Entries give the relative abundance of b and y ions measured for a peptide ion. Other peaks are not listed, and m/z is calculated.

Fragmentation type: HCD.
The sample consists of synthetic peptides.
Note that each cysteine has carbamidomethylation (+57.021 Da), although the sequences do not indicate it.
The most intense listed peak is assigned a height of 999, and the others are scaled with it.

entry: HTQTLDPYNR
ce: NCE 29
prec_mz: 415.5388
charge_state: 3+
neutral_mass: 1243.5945
ms2:
- [175.12, 138, "y1"]
- [234.61, 13, "b4^2+"]
- [239.11, 149, "b2"]
- [275.14, 267, "y4^2+"]
- [289.16, 104, "y2"]
- [332.66, 13, "y5^2+"]
- [367.17, 60, "b3"]
- [452.23, 245, "y3"]
- [468.22, 335, "b4"]
- [549.28, 999, "y4"]
- [581.30, 34, "b5"]
- [664.30, 114, "y5"]
- [696.33, 65, "b6"]

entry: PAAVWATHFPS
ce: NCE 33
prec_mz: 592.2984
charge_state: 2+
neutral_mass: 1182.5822
ms2:
- [106.05, 2, "y1"]
- [169.10, 637, "b2"]
- [203.10, 913, "y2"]
- [240.13, 999, "b3"]
- [339.20, 303, "b4"]
- [350.17, 172, "y3"]
- [417.72, 311, "b8^2+"]
- [423.20, 13, "y7^2+"]
- [472.73, 8, "y8^2+"]
- [487.23, 110, "y4"]
- [491.25, 72, "b9^2+"]
- [525.28, 63, "b5"]
- [539.78, 6, "b10^2+"]
- [588.28, 67, "y5"]
- [596.32, 82, "b6"]
- [659.31, 82, "y6"]
- [697.37, 85, "b7"]
- [834.43, 135, "b8"]
- [845.39, 181, "y7"]
- [944.46, 54, "y8"]
- [981.49, 95, "b9"]
- [1015.50, 87, "y9"]
- [1086.54, 62, "y10"]

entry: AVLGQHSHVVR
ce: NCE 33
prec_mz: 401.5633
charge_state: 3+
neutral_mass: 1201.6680
ms2:
- [171.11, 427, "b2"]
- [175.12, 865, "y1"]
- [274.19, 136, "y2"]
- [299.18, 93, "y5^2+"]
- [367.71, 392, "y6^2+"]
- [373.26, 178, "y3"]
- [460.25, 481, "y8^2+"]
- [510.31, 467, "y4"]
- [516.79, 409, "y9^2+"]
- [597.35, 999, "y5"]
- [734.41, 543, "y6"]
- [919.49, 123, "y8"]

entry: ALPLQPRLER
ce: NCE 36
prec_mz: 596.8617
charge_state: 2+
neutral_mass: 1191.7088
ms2:
- [175.12, 341, "y1"]
- [185.13, 77, "b2"]
- [282.18, 53, "b3"]
- [335.70, 61, "y5^2+"]
- [399.73, 18, "y6^2+"]
- [417.25, 21, "y3"]
- [504.80, 999, "y8^2+"]
- [561.34, 87, "y9^2+"]
- [670.40, 82, "y5"]
- [798.46, 16, "y6"]
- [911.54, 16, "y7"]
- [1008.59, 132, "y8"]
- [1018.60, 127, "b9"]

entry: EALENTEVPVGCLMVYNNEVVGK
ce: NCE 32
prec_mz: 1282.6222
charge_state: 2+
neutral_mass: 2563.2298
ms2:
- [147.11, 30, "y1"]
- [201.09, 92, "b2"]
- [204.13, 130, "y2"]
- [303.20, 140, "y3"]
- [314.17, 85, "b3"]
- [402.27, 53, "y4"]
- [443.21, 76, "b4"]
- [531.31, 41, "y5"]
- [557.26, 40, "b5"]
- [645.36, 76, "y6"]
- [658.30, 240, "b6"]
- [759.40, 180, "y7"]
- [787.35, 129, "b7"]
- [839.92, 89, "y15^2+"]
- [886.42, 90, "b8"]
- [922.46, 410, "y8"]
- [1021.53, 135, "y9"]
- [1152.57, 104, "y10"]
- [1265.66, 56, "y11"]
- [1425.69, 51, "y12"]
- [1482.71, 198, "y13"]
- [1581.78, 31, "y14"]
- [1678.83, 999, "y15"]
- [1777.90, 79, "y16"]

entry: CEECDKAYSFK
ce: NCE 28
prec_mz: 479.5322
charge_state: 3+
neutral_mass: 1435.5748
ms2:
- [147.11, 650, "y1"]
- [290.08, 320, "b2"]
- [294.18, 234, "y2"]
- [372.21, 203, "y6^2+"]
- [381.21, 264, "y3"]
- [419.12, 223, "b3"]
- [429.72, 161, "y7^2+"]
- [509.74, 493, "y8^2+"]
- [544.28, 519, "y4"]
- [574.26, 999, "y9^2+"]
- [615.31, 453, "y5"]
- [638.78, 536, "y10^2+"]
- [694.18, 156, "b5"]
- [743.41, 57, "y6"]
- [858.44, 93, "y7"]

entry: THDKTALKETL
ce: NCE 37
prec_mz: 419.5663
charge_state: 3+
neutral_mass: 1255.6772
ms2:
- [132.10, 617, "y1"]
- [233.15, 193, "y2"]
- [239.11, 999, "b2"]
- [241.62, 78, "b4^2+"]
- [354.14, 423, "b3"]
- [482.24, 178, "b4"]
- [490.29, 269, "y4"]
- [512.77, 107, "b9^2+"]
- [583.28, 66, "b5"]
- [603.37, 101, "y5"]
- [654.32, 72, "b6"]
- [767.40, 123, "b7"]

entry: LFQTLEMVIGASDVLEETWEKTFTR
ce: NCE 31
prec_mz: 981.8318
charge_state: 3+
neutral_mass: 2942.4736
ms2:
- [175.12, 144, "y1"]
- [261.16, 226, "b2"]
- [652.38, 400, "y5"]
- [870.93, 169, "y14^2+"]
- [906.44, 189, "y15^2+"]
- [934.95, 999, "y16^2+"]
- [967.50, 200, "y7"]
- [991.50, 796, "y17^2+"]
- [1041.03, 203, "y18^2+"]
- [1068.55, 205, "y8"]
- [1106.55, 234, "y19^2+"]
- [1197.59, 170, "y9"]
- [1326.63, 380, "y10"]
- [1439.72, 409, "y11"]
- [1868.90, 163, "y16"]

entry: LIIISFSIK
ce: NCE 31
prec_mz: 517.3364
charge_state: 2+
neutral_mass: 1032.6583
ms2:
- [147.11, 70, "y1"]
- [227.18, 446, "b2"]
- [260.20, 39, "y2"]
- [340.26, 50, "b3"]
- [347.23, 81, "y3"]
- [494.30, 67, "y4"]
- [581.33, 326, "y5"]
- [694.41, 348, "y6"]
- [807.50, 999, "y7"]
- [920.58, 84, "y8"]

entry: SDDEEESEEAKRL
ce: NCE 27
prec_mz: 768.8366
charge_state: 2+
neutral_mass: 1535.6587
ms2:
- [203.07, 176, "b2"]
- [288.20, 350, "y2"]
- [318.09, 442, "b3"]
- [416.30, 187, "y3"]
- [416.73, 22, "y7^2+"]
- [447.14, 306, "b4"]
- [481.25, 54, "y8^2+"]
- [487.34, 328, "y4"]
- [545.77, 186, "y9^2+"]
- [576.18, 230, "b5"]
- [610.29, 486, "y10^2+"]
- [616.38, 312, "y5"]
- [667.81, 999, "y11^2+"]
- [703.29, 380, "b12^2+"]
- [705.22, 159, "b6"]
- [725.32, 179, "y12^2+"]
- [745.42, 271, "y6"]
- [792.25, 52, "b7"]
- [832.45, 765, "y7"]
- [921.30, 37, "b8"]
- [961.49, 568, "y8"]
- [1050.34, 51, "b9"]
- [1090.54, 354, "y9"]
- [1121.38, 32, "b10"]
- [1219.58, 78, "y10"]
- [1249.47, 11, "b11"]
- [1334.61, 73, "y11"]

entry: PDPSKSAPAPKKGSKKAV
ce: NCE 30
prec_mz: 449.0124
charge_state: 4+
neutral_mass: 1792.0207
ms2:
- [118.09, 207, "y1"]
- [189.12, 181, "y2"]
- [213.09, 664, "b2"]
- [317.22, 138, "y3"]
- [342.17, 115, "b7^2+"]
- [359.23, 141, "y7^2+"]
- [370.90, 505, "y11^3+"]
- [397.17, 84, "b4"]
- [471.81, 795, "y9^2+"]
- [495.30, 92, "y15^3+"]
- [507.33, 170, "y10^2+"]
- [527.65, 842, "y16^3+"]
- [555.85, 999, "y11^2+"]
- [566.00, 269, "y17^3+"]
- [589.37, 209, "y6"]
- [591.37, 207, "y12^2+"]
- [634.89, 302, "y13^2+"]
- [698.94, 196, "y14^2+"]
- [717.46, 181, "y7"]
- [742.45, 163, "y15^2+"]
- [942.61, 175, "y9"]

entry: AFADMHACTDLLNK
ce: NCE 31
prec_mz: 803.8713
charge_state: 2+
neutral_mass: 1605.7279
ms2:
- [147.11, 363, "y1"]
- [219.11, 460, "b2"]
- [261.16, 999, "y2"]
- [290.15, 149, "b3"]
- [374.24, 289, "y3"]
- [405.18, 291, "b4"]
- [487.32, 287, "y4"]
- [536.27, 175, "y9^2+"]
- [560.71, 171, "b10^2+"]
- [601.79, 176, "y10^2+"]
- [659.30, 114, "y11^2+"]
- [673.28, 395, "b6"]
- [694.82, 173, "y12^2+"]
- [703.40, 83, "y6"]
- [744.31, 336, "b7"]
- [768.35, 28, "y13^2+"]
- [863.43, 257, "y7"]
- [904.34, 130, "b8"]
- [934.47, 449, "y8"]
- [1005.39, 63, "b9"]
- [1071.53, 363, "y9"]
- [1120.42, 640, "b10"]
- [1202.57, 74, "y10"]
- [1233.50, 428, "b11"]
- [1317.59, 30, "y11"]
- [1346.59, 208, "b12"]
- [1388.63, 80, "y12"]
- [1460.63, 57, "b13"]

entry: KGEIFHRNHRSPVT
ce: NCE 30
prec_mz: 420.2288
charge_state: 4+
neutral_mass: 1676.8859
ms2:
- [110.07, 153, "immonium H"]
- [120.07, 999, "y1"]
- [186.12, 14, "b2"]
- [219.13, 23, "y2"]
- [315.17, 65, "b3"]
- [328.18, 14, "b8^3+"]
- [368.53, 27, "y9^3+"]
- [425.90, 84, "b10^3+"]
- [428.25, 65, "b4"]
- [454.91, 189, "b11^3+"]
- [455.25, 161, "y11^3+"]
- [483.77, 49, "y8^2+"]
- [487.26, 211, "b12^3+"]
- [517.27, 112, "y13^3+"]
- [520.28, 362, "b13^3+"]
- [552.29, 435, "y9^2+"]
- [559.32, 42, "y5"]
- [560.29, 26, "b9^2+"]
- [625.83, 121, "y10^2+"]
- [638.34, 30, "b10^2+"]
- [682.37, 89, "y11^2+"]
- [696.38, 18, "y6"]